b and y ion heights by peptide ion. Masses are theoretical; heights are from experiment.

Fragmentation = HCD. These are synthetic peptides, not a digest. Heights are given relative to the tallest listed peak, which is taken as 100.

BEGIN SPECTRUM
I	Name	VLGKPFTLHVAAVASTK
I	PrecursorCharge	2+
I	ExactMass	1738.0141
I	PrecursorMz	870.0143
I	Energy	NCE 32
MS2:
1341.753, 100 = y13 | 671.380, 28 = y13^2+ | 647.372, 26 = y7 | 883.500, 26 = y9 | 213.160, 22 = b2 | 746.438, 19 = b15^2+ | 746.441, 19 = y8 | 406.230, 18 = y4 |
335.193, 17 = y3 | 617.869, 16 = b12^2+ | 763.938, 12 = y15^2+ | 248.160, 11 = y2 | 1097.631, 10 = y11 | 996.584, 10 = y10 | 270.181, 9 = b3 | 147.113, 9 = y1 |
398.276, 9 = b4 | 576.335, 8 = y6 | 549.319, 8 = y11^2+ | 582.350, 8 = b11^2+ | 667.403, 8 = b13^2+ | 505.298, 7 = y5 | 497.298, 7 = b9^2+ | 1244.700, 7 = y12 |
735.427, 7 = y14^2+ | 856.529, 6 = b8 | 1333.799, 5 = b13 | 1234.731, 5 = b12 | 1404.836, 5 = b14 | 993.588, 5 = b9 | 1526.869, 5 = y15 | 495.329, 5 = b5 |
546.832, 4 = b10^2+ | 1092.656, 4 = b10 | 820.480, 4 = y16^2+ | 1163.693, 4 = b11 | 702.922, 3 = b14^2+ | 642.397, 3 = b6 | 622.854, 3 = y12^2+ | 442.253, 2 = y9^2+ |
1491.868, 2 = b15 | 743.445, 2 = b7
END SPECTRUM

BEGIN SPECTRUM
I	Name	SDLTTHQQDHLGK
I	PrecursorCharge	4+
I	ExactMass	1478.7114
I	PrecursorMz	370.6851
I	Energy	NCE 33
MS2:
204.134, 100 = y2 | 147.113, 59 = y1 | 481.744, 52 = y8^2+ | 317.218, 48 = y3 | 203.066, 40 = b2 | 454.277, 35 = y4 | 825.421, 24 = y7 | 532.268, 22 = y9^2+ |
582.791, 16 = y10^2+ | 697.363, 13 = y6 | 321.498, 12 = y8^3+ | 355.181, 11 = y9^3+ | 962.480, 9 = y8 | 227.642, 8 = y4^2+ | 388.863, 5 = y10^3+ | 413.214, 3 = y7^2+ |
445.209, 3 = b12^3+ | 1026.449, 3 = b9
END SPECTRUM

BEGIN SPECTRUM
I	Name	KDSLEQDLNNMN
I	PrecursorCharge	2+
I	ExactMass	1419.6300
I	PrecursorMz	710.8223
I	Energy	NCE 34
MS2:
133.061, 100 = y1 | 816.373, 36 = b7 | 244.129, 32 = b2 | 1157.543, 29 = b10 | 929.457, 29 = b8 | 264.101, 28 = y2 | 1043.500, 27 = b9 | 579.275, 18 = b10^2+ |
573.288, 14 = b5 | 701.346, 9 = b6 | 444.245, 8 = b4
END SPECTRUM

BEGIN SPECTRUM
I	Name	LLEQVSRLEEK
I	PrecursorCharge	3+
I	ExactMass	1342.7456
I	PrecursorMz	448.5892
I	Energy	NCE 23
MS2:
559.296, 100 = y9^2+ | 615.838, 42 = y10^2+ | 227.175, 12 = b2 | 494.775, 8 = y8^2+ | 276.155, 3 = y2 | 430.745, 2 = y7^2+ | 381.211, 2 = y6^2+ | 147.113, 1 = y1 |
356.218, 1 = b3 | 860.484, 1 = y7 | 761.415, 1 = y6 | 534.806, 1 = b9^2+ | 518.282, 1 = y4 | 484.277, 1 = b4 | 413.743, 1 = b7^2+ | 988.542, 1 = y8 |
337.695, 1 = y5^2+ | 405.198, 1 = y3 | 583.345, 1 = b5 | 470.285, 1 = b8^2+ | 826.478, 1 = b7 | 599.327, 1 = b10^2+ | 674.383, 1 = y5
END SPECTRUM

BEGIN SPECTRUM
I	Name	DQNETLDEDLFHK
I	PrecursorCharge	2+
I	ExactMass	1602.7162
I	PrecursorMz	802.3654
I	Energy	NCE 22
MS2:
1117.552, 100 = y9 | 244.093, 89 = b2 | 680.823, 68 = y11^2+ | 903.421, 65 = y7 | 487.178, 56 = b4 | 1016.505, 56 = y8 | 1360.638, 45 = y11 | 1246.595, 38 = y10 |
284.172, 38 = y2 | 788.394, 34 = y6 | 744.852, 32 = y12^2+ | 358.136, 27 = b3 | 544.324, 23 = y4 | 659.351, 20 = y5 | 147.113, 20 = y1 | 431.240, 18 = y3 |
588.226, 17 = b5 | 816.337, 17 = b7 | 701.310, 14 = b6 | 1457.618, 12 = b12 | 1060.406, 11 = b9 | 1173.491, 6 = b10
END SPECTRUM